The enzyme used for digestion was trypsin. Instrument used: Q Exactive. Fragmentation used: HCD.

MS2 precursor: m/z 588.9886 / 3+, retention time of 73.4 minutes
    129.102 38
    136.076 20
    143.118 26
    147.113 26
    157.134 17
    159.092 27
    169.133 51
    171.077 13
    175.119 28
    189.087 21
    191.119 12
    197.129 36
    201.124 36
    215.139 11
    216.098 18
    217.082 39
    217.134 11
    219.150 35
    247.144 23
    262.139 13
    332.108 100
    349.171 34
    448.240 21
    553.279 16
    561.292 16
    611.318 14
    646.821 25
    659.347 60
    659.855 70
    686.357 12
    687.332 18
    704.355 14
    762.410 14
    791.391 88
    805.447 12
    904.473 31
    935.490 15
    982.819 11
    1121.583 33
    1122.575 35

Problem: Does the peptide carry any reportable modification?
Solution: No modifications to list.

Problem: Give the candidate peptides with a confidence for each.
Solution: VFLTTAEVISQQVSDK (near certain)

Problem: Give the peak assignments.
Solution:
  129.10 y1-H2O
  147.11 y1
  219.15 a2
  247.14 b2
  262.14 y2
  349.17 y3
  448.24 y4
  687.33 y6-NH3
  704.36 y6
  791.39 y7
  904.47 y8